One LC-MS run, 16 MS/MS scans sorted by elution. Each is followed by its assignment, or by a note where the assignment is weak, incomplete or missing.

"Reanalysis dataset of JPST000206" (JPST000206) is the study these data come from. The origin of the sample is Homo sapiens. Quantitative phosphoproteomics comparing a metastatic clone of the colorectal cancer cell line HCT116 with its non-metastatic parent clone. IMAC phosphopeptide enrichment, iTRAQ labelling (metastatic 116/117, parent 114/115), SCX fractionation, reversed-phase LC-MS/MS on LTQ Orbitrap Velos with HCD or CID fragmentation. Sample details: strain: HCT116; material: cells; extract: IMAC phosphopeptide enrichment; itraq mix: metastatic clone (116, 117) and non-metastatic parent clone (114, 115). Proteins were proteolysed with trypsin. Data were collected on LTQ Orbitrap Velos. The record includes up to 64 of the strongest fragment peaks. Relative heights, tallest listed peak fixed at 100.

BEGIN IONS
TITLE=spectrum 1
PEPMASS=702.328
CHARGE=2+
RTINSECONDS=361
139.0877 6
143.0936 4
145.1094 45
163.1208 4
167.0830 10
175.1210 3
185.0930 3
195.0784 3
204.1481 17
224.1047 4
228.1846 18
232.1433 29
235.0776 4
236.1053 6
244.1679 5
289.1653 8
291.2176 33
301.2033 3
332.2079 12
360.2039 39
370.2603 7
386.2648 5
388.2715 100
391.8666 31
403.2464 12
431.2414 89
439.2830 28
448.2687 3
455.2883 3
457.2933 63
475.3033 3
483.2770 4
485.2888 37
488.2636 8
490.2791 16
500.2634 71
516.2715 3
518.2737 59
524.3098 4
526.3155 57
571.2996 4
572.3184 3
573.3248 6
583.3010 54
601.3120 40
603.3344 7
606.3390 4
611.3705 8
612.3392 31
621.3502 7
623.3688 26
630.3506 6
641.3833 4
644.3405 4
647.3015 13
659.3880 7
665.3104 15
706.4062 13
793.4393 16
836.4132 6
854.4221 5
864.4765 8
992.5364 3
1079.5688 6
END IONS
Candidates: {"[iTRAQ4plex]-SGAASM[Oxidation]PSS[Phospho]PK[iTRAQ4plex]": "60%", "[iTRAQ4plex]-SGAASM[Oxidation]PS[Phospho]SPK[iTRAQ4plex]": "40%"}
From protein: Pleckstrin homology-like domain family B member 2 (PHLDB2, Q86SQ0)
Position in protein: 196-206
Identified fragments, assuming the first: 145.1094 [whole tag], 167.0830 [internal-PS-H2O], 185.0930 [internal-PS], 204.1481 [a1], 232.1433 [b1], 235.0776 [internal-SM[Oxidation]], 289.1653 [b2], 291.2176 [y1], 332.2079 [a3], 360.2039 [b3], 370.2603 [y2-H2O], 388.2715 [y2], 403.2464 [a4], 431.2414 [b4], 457.2933 [y3-H3PO4], 490.2791 [a5], 500.2634 [b5-H2O], 518.2737 [b5], 601.3120 [b6-CH4SO], 641.3833 [y5-H3PO4], 647.3015 [b6-H2O], 665.3104 [b6]

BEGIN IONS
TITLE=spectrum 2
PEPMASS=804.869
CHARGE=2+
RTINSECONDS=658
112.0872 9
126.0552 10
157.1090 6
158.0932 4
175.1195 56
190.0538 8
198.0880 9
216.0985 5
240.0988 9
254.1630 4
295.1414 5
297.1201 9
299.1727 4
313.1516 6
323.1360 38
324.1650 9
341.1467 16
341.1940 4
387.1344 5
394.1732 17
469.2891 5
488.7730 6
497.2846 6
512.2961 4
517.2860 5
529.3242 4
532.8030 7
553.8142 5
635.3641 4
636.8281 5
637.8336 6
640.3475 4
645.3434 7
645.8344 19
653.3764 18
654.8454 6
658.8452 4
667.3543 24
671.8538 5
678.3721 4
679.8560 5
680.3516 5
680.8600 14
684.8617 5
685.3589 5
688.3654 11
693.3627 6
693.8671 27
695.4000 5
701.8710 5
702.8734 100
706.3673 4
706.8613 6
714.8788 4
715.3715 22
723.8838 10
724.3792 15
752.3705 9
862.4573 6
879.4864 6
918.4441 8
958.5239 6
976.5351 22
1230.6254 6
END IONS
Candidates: {"[Acetyl]-M[Oxidation]NTAPSRPS[Phospho]PTRR": "80%", "[Acetyl]-M[Oxidation]NTAPS[Phospho]RPSPTRR": "5%"}
From protein: Nuclear receptor coactivator 5 (NCOA5, Q9HCD5)
Position in protein: 1-13
Identified fragments, assuming the first: 112.0872 [imm R-NH3], 157.1090 [y1-H2O], 158.0932 [y1-NH3], 175.1195 [y1], 190.0538 [b1], 240.0988 [b2-CH4SO], 341.1467 [b3-CH4SO], 387.1344 [b3-H2O], 512.2961 [y4-NH3], 529.3242 [y4], 553.8142 [y10-H3PO4^2], 695.4000 [y6-H3PO4], 752.3705 [b7-CH4SO]

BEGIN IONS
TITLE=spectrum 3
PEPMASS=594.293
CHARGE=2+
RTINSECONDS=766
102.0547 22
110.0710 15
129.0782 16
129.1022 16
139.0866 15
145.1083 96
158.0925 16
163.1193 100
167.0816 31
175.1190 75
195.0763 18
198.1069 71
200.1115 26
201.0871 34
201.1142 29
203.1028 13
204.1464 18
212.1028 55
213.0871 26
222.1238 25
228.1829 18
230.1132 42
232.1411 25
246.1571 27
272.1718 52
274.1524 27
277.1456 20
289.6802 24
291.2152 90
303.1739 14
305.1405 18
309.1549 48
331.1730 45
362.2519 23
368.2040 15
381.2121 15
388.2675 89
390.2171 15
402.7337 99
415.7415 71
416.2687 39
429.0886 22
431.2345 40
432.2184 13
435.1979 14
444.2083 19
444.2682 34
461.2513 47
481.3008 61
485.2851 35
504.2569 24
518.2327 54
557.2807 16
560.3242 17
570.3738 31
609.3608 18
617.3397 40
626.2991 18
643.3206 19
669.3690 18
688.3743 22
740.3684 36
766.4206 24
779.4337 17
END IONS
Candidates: unknown

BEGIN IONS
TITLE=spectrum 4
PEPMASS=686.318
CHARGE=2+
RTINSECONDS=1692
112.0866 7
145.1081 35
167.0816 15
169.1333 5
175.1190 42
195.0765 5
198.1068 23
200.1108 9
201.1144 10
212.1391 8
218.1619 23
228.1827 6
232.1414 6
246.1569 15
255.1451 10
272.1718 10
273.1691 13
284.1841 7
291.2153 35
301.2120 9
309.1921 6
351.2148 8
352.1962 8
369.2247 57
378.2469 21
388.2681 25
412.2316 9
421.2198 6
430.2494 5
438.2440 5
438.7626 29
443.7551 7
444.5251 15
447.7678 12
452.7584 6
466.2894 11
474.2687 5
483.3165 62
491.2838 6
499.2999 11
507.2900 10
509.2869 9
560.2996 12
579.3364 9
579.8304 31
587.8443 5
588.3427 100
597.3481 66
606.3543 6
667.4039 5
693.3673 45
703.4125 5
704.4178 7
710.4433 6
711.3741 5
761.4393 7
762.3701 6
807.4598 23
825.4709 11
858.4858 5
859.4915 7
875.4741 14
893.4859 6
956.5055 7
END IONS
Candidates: {"[iTRAQ4plex]-RLS[Phospho]PSAS[Phospho]PPR": "95%"}
PTMs: an iTRAQ 4-plex tag on the N-terminus, phosphorylation on S3 and phosphorylation on S7
From protein: Serine/arginine repetitive matrix protein 1 (SRRM1, Q8IYB3)
Position in protein: 387-396
Identified fragments: 112.0866 [imm R-NH3], 145.1081 [whole tag], 175.1190 [y1], 255.1451 [y2-NH3], 272.1718 [y2], 301.2120 [b1], 351.2148 [y3-H2O], 352.1962 [y3-NH3], 369.2247 [y3], 438.2440 [y4-H3PO4], 483.3165 [b3-H3PO4], 509.2869 [y5-H3PO4], 667.4039 [b5-H3PO4], 693.3673 [y7-H3PO4]

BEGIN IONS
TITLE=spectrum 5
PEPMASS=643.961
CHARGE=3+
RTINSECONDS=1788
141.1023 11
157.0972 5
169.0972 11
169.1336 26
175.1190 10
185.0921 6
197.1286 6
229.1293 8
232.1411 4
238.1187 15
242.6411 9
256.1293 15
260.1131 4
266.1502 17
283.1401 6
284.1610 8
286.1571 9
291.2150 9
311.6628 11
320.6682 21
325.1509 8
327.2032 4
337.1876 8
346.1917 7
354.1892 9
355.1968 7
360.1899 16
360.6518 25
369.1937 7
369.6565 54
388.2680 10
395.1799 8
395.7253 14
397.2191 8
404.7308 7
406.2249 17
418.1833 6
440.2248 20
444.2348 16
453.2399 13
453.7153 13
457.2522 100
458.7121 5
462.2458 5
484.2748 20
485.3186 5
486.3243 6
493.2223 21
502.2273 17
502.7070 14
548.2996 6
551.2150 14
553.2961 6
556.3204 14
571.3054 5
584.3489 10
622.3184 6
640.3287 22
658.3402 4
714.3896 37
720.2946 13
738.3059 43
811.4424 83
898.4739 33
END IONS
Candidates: {"[iTRAQ4plex]-RNS[Phospho]SS[Phospho]PVSPASVPGQR": "90%", "[iTRAQ4plex]-RNSS[Phospho]S[Phospho]PVSPASVPGQR": "5%"}
PTMs: an iTRAQ 4-plex tag on the N-terminus, phosphorylation on S3 and phosphorylation on S5
From protein: Probable E3 ubiquitin-protein ligase IRF2BPL (IRF2BPL, Q9H1B7)
Position in protein: 655-670
Identified fragments, assuming the first: 141.1023 [internal-PA-CO], 157.0972 [internal-SP-CO], 169.0972 [internal-PA], 169.1336 [internal-PV-CO], 175.1190 [y1], 185.0921 [internal-SP], 197.1286 [internal-PV], 229.1293 [y4^2], 238.1187 [internal-SPA-H2O], 242.6411 [b3-H3PO4^2], 256.1293 [internal-SPA], 266.1502 [internal-PVS-H2O], 283.1401 [internal-PGQ], 284.1610 [internal-PVS], 286.1571 [b4-H3PO4^2], 355.1968 [internal-VSPA], 369.6565 [b5-H3PO4^2], 397.2191 [y8-H2O^2], 406.2249 [y8^2], 418.1833 [b6-H3PO4^2], 440.2248 [y4-NH3], 457.2522 [y4], 484.2748 [b3-H3PO4], 551.2150 [b8-H2O^2], 556.3204 [y5], 571.3054 [b4-H3PO4], 714.3896 [y7], 738.3059 [b5-H3PO4], 811.4424 [y8], 898.4739 [y9]

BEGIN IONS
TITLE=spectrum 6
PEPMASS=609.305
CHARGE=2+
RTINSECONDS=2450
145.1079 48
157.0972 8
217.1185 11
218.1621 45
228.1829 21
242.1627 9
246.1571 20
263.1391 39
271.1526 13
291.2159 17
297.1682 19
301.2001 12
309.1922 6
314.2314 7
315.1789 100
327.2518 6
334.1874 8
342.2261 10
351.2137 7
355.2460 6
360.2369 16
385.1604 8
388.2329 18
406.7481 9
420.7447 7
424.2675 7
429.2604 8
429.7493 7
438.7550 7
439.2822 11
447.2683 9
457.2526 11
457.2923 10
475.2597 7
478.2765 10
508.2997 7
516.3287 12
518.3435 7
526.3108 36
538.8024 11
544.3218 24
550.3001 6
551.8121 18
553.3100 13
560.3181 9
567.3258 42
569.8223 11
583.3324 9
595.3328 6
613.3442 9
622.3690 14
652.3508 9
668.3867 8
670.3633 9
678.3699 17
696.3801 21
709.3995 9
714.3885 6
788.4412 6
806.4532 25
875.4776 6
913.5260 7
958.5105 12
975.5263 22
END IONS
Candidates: unidentified

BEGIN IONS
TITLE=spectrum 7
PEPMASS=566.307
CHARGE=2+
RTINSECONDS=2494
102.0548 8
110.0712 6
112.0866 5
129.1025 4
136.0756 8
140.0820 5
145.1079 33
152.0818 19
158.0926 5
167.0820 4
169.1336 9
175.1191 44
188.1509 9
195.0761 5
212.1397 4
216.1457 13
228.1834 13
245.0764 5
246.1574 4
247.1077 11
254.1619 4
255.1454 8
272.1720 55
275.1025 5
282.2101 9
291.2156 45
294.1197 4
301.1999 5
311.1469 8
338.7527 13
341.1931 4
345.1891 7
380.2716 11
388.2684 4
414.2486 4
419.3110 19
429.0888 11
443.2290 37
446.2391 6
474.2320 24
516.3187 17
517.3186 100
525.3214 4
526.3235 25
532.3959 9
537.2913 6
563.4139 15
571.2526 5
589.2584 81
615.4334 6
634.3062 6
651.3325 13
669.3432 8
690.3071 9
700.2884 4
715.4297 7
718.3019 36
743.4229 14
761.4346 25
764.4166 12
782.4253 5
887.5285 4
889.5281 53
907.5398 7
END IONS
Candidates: unassigned

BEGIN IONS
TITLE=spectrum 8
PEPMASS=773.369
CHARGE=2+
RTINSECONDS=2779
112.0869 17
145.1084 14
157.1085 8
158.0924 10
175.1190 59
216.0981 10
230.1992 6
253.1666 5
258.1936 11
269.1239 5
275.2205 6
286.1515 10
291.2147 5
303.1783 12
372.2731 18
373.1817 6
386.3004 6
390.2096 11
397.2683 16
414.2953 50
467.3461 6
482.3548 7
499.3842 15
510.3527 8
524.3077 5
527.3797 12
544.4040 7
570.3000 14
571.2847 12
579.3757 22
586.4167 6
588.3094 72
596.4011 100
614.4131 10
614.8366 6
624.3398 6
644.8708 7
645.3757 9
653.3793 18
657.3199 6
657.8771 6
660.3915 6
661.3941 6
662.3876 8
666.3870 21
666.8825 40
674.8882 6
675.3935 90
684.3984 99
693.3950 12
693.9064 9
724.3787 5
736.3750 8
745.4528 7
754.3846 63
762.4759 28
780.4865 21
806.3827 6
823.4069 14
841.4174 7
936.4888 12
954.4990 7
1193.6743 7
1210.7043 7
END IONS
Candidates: {"[iTRAQ4plex]-LRLS[Phospho]PS[Phospho]PTSQR": "95%"}
PTMs: an iTRAQ 4-plex tag on the N-terminus, phosphorylation on S4 and phosphorylation on S6
From protein: Prelamin-A/C (LMNA, P02545)
Position in protein: 387-397
Identified fragments: 112.0869 [imm R-NH3], 145.1084 [whole tag], 157.1085 [y1-H2O], 158.0924 [y1-NH3], 175.1190 [y1], 216.0981 [internal-SQ], 230.1992 [a1], 258.1936 [b1], 286.1515 [y2-NH3], 303.1783 [y2], 373.1817 [y3-NH3], 386.3004 [a2], 390.2096 [y3], 397.2683 [b2-NH3], 414.2953 [b2], 499.3842 [a3], 510.3527 [b3-NH3], 527.3797 [b3], 570.3000 [y5-H2O], 571.2847 [y5-NH3], 588.3094 [y5], 596.4011 [b4-H3PO4], 724.3787 [precursor-H3PO4^2], 754.3846 [y7-H3PO4]

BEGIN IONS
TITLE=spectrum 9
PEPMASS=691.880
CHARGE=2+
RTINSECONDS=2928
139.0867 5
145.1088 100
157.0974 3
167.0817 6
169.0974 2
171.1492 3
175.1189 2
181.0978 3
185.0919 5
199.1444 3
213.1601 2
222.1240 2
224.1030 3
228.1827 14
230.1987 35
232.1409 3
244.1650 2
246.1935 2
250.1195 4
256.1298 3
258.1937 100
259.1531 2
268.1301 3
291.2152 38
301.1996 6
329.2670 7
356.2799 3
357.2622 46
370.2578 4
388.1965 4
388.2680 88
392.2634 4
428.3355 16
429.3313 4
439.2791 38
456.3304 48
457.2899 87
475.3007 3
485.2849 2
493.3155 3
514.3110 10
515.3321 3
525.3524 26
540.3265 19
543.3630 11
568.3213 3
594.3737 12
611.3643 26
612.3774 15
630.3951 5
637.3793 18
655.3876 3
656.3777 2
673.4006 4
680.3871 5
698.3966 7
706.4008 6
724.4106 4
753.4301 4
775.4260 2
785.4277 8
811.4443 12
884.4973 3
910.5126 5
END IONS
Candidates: {"[iTRAQ4plex]-LVVSS[Phospho]PTSPK[iTRAQ4plex]": "80%", "[iTRAQ4plex]-LVVSSPTS[Phospho]PK[iTRAQ4plex]": "10%"}
From protein: Pleckstrin homology domain-containing family M member 1 (PLEKHM1, Q9Y4G2)
Position in protein: 428-437
Identified fragments, assuming the first: 145.1088 [whole tag], 157.0974 [internal-SP-CO], 167.0817 [internal-SP-H2O], 171.1492 [internal-VV-CO], 185.0919 [internal-SP], 199.1444 [internal-VV], 230.1987 [a1], 258.1937 [b1], 291.2152 [y1], 329.2670 [a2], 357.2622 [b2], 370.2578 [y2-H2O], 388.2680 [y2], 428.3355 [a3], 456.3304 [b3], 457.2899 [y3-H2O], 475.3007 [y3], 525.3524 [b4-H2O], 543.3630 [b4], 655.3876 [y5-H2O], 656.3777 [y5-NH3], 673.4006 [y5]

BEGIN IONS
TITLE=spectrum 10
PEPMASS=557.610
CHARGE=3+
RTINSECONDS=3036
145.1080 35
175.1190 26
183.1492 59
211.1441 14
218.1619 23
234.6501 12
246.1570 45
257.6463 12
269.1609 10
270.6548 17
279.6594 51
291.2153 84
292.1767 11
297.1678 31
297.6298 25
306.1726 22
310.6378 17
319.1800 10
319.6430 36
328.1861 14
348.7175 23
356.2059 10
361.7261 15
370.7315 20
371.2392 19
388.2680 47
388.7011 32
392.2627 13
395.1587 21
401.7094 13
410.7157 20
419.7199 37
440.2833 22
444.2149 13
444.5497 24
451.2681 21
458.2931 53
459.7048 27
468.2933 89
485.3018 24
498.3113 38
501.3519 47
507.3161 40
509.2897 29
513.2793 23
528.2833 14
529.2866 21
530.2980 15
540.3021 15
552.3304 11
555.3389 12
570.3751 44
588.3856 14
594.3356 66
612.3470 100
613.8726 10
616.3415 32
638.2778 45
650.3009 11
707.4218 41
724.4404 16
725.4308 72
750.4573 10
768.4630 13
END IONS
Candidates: {"[iTRAQ4plex]-RSTS[Phospho]PIIGS[Phospho]PPVR": "40%", "[iTRAQ4plex]-RST[Phospho]S[Phospho]PIIGSPPVR": "30%", "[iTRAQ4plex]-RS[Phospho]TS[Phospho]PIIGSPPVR": "20%"}
From protein: Protein PAT1 homolog 1 (PATL1, Q86TB9)
Position in protein: 176-188
Identified fragments, assuming the first: 145.1080 [whole tag], 175.1190 [y1], 234.6501 [y4^2], 269.1609 [y5-H3PO4^2], 279.6594 [b4-H3PO4^2], 319.6430 [b4-H2O^2], 328.1861 [b5-H3PO4^2], 371.2392 [y3], 451.2681 [y4-NH3], 468.2933 [y4], 594.3356 [y6-H3PO4], 638.2778 [b4-H2O], 707.4218 [y7-H3PO4], 768.4630 [b6-H3PO4]

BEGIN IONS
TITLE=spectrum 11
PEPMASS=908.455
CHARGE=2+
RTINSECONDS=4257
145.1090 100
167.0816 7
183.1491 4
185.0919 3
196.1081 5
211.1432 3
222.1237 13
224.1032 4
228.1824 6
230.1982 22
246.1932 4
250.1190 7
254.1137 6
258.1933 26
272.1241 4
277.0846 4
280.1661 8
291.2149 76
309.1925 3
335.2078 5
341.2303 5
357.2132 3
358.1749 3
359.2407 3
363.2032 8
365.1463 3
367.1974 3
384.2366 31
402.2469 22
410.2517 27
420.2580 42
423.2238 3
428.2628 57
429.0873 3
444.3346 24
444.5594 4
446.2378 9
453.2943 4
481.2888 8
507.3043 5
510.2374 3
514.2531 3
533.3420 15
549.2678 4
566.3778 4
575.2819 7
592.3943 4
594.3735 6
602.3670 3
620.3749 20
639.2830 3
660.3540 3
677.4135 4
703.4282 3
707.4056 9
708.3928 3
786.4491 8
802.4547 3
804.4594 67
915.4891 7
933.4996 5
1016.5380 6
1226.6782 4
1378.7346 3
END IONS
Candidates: {"[iTRAQ4plex]-ITS[Phospho]PLM[Oxidation]EPSSIEK[iTRAQ4plex]": "98%"}
PTMs: an iTRAQ 4-plex tag on the N-terminus, phosphorylation on S3, oxidation on M6 and an iTRAQ 4-plex tag on K13
From protein: Proteasome subunit alpha type-5 (PSMA5, P28066)
Position in protein: 54-66
Identified fragments: 145.1090 [whole tag], 167.0816 [internal-PS-H2O], 183.1491 [internal-PL-CO], 185.0919 [internal-PS], 211.1432 [internal-PL], 230.1982 [a1], 254.1137 [internal-PSS-H2O], 258.1933 [b1], 272.1241 [internal-PSS], 277.0846 [internal-M[Oxidation]E], 291.2149 [y1], 341.2303 [b2-H2O], 359.2407 [b2], 402.2469 [y2-H2O], 420.2580 [y2], 428.2628 [b3-H3PO4], 514.2531 [internal-PSSIE], 533.3420 [y3], 602.3670 [y4-H2O], 620.3749 [y4], 707.4056 [y5], 786.4491 [y6-H2O], 804.4594 [y6], 915.4891 [y7-H2O], 933.4996 [y7], 1016.5380 [y8-CH4SO], 1226.6782 [y10-CH4SO]

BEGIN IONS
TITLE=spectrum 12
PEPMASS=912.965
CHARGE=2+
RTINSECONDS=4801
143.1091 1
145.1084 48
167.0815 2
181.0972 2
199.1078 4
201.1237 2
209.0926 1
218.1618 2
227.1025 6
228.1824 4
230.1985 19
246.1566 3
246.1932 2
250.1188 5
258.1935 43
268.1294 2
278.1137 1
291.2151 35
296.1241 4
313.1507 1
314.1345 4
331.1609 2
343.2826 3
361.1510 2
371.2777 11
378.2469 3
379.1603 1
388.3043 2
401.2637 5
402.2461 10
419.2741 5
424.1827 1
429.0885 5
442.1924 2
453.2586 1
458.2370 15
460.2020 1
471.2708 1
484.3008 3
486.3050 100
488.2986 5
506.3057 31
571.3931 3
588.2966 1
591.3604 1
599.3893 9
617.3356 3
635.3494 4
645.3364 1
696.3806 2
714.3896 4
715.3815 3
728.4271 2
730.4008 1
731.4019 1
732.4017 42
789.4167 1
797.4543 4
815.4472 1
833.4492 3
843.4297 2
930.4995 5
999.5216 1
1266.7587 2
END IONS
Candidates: {"[iTRAQ4plex]-LIDLES[Phospho]PTPESQK[iTRAQ4plex]": "99%"}
PTMs: an iTRAQ 4-plex tag on the N-terminus, phosphorylation on S6 and an iTRAQ 4-plex tag on K13
From protein: Signal-induced proliferation-associated 1-like protein 1 (SIPA1L1, O43166)
Position in protein: 1544-1556
Identified fragments: 145.1084 [whole tag], 181.0972 [internal-PT-H2O], 199.1078 [internal-PT], 209.0926 [internal-PE-H2O], 227.1025 [internal-PE], 230.1985 [a1], 258.1935 [b1], 291.2151 [y1], 296.1241 [internal-PES-H2O], 314.1345 [internal-PES], 343.2826 [a2], 371.2777 [b2], 401.2637 [y2-H2O], 402.2461 [y2-NH3], 419.2741 [y2], 442.1924 [internal-PESQ], 486.3050 [b3], 488.2986 [y3-H2O], 506.3057 [y3], 571.3931 [a4], 599.3893 [b4], 617.3356 [y4-H2O], 635.3494 [y4], 714.3896 [y5-H2O], 715.3815 [y5-NH3], 728.4271 [b5], 732.4017 [y5], 797.4543 [b6-H3PO4], 833.4492 [y6], 930.4995 [y7], 999.5216 [y8-H3PO4]

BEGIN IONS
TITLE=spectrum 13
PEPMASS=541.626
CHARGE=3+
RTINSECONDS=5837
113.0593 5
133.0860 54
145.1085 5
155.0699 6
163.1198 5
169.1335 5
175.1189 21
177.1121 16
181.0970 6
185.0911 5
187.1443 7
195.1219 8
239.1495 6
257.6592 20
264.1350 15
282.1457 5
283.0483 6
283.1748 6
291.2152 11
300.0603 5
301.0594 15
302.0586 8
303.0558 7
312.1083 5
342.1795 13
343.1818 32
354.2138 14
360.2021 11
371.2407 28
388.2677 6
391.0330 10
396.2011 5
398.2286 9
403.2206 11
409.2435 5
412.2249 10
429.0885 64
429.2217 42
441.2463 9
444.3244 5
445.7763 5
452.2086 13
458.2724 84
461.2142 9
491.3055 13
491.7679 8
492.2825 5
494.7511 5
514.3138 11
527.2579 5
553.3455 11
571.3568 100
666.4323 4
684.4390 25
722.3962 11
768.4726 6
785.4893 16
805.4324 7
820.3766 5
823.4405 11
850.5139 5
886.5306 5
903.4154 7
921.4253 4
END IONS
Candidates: {"[iTRAQ4plex]-SQS[Phospho]LPTTLLSPVR": "85%", "[iTRAQ4plex]-S[Phospho]QSLPTTLLSPVR": "10%"}
PTMs: an iTRAQ 4-plex tag on the N-terminus and phosphorylation on S3
From protein: Protein ITPRID2 (ITPRID2, P28290)
Position in protein: 737-749
Identified fragments, assuming the first: 145.1085 [whole tag], 175.1189 [y1], 185.0911 [internal-SP], 354.2138 [y3-NH3], 360.2021 [b2], 371.2407 [y3], 429.2217 [b3-H3PO4], 441.2463 [y4-NH3], 458.2724 [y4], 553.3455 [y5-H2O], 571.3568 [y5], 666.4323 [y6-H2O], 684.4390 [y6], 785.4893 [y7], 820.3766 [b6-H2O], 886.5306 [y8], 921.4253 [b7-H2O]

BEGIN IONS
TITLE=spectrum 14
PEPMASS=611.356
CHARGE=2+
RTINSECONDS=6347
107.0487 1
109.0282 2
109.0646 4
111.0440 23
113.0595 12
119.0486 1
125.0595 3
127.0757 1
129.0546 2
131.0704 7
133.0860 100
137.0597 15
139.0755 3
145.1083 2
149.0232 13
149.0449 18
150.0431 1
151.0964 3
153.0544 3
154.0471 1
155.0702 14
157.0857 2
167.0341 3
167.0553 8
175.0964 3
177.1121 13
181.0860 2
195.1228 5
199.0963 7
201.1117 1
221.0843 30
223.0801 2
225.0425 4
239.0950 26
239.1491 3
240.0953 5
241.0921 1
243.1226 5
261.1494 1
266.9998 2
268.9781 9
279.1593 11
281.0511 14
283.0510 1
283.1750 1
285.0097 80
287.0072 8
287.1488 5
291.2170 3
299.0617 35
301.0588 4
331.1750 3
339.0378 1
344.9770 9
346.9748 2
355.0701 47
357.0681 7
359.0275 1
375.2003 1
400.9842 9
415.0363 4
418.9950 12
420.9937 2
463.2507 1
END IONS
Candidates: unknown

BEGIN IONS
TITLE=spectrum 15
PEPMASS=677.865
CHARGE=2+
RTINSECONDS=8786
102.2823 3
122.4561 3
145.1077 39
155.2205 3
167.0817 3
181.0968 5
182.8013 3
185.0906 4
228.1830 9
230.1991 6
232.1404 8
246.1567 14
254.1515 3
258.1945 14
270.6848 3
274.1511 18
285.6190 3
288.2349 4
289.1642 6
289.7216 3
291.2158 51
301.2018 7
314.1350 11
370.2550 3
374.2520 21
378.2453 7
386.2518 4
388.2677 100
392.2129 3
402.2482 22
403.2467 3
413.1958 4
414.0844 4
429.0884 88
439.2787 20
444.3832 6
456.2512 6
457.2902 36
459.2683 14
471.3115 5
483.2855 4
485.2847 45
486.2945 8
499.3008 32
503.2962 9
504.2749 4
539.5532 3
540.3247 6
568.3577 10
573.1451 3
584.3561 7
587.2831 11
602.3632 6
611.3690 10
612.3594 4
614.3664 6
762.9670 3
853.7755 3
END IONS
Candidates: {"[iTRAQ4plex]-SGLTVPTS[Phospho]PK[iTRAQ4plex]": "90%", "[iTRAQ4plex]-SGLTVPT[Phospho]SPK[iTRAQ4plex]": "5%"}
PTMs: an iTRAQ 4-plex tag on the N-terminus, phosphorylation on S8 and an iTRAQ 4-plex tag on K10
From protein: Programmed cell death protein 4 (PDCD4, Q53EL6)
Position in protein: 87-96
Identified fragments, assuming the first: 232.1404 [b1], 289.1642 [b2], 291.2158 [y1], 374.2520 [a3], 388.2677 [y2], 402.2482 [b3], 457.2902 [y3-H3PO4], 485.2847 [b4-H2O], 503.2962 [b4], 584.3561 [b5-H2O], 602.3632 [b5]

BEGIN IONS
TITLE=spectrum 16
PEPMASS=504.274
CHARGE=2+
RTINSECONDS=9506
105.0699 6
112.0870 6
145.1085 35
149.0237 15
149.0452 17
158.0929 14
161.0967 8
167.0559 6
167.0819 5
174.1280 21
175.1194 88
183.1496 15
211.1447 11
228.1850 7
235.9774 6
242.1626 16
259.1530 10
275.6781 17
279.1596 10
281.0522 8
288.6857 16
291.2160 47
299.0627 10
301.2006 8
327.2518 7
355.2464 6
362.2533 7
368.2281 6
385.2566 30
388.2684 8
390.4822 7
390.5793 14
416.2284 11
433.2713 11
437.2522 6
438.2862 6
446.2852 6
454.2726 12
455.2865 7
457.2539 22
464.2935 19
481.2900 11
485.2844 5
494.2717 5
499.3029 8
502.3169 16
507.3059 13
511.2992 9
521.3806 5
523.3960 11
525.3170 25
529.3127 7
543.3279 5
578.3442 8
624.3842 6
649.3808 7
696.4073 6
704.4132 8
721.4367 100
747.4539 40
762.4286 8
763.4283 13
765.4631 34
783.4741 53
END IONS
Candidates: unknown